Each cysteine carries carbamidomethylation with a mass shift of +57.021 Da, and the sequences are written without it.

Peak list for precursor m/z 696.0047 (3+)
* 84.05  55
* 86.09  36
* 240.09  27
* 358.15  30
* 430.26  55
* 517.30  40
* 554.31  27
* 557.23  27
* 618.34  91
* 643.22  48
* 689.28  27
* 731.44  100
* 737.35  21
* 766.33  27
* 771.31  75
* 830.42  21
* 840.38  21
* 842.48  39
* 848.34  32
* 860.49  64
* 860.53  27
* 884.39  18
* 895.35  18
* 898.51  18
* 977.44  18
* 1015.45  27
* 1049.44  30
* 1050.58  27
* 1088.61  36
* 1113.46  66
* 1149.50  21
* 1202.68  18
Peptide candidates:
1) M[+15.9949]QYM[+15.9949]GQLNDLEITSPVSK [0.90]
Elemental formula: C88H144N22O32S2; Calculated mass: 2084.9758 Da; Precursor error: +7.9 ppm; Intensity explained: 44%; Cleavages seen: 6 of 17; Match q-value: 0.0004; Neutral mass: 2084.992 Da; Residues whose order the peaks leave open: M1-G5, Q6-L10, P15-K18
Identified fragments: 84.05 Imm-E-H2O | 86.09 Imm-L/I | 430.26 y4 | 517.30 y5 | 618.34 y6 | 643.22 b5 | 731.44 y7 | 860.49 y8 | 1049.44 b9-CH4SO

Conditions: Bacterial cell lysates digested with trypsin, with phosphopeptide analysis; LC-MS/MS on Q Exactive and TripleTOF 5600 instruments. Recorded for this sample: organism: Helicobacter pylori. Digestion protease: trypsin.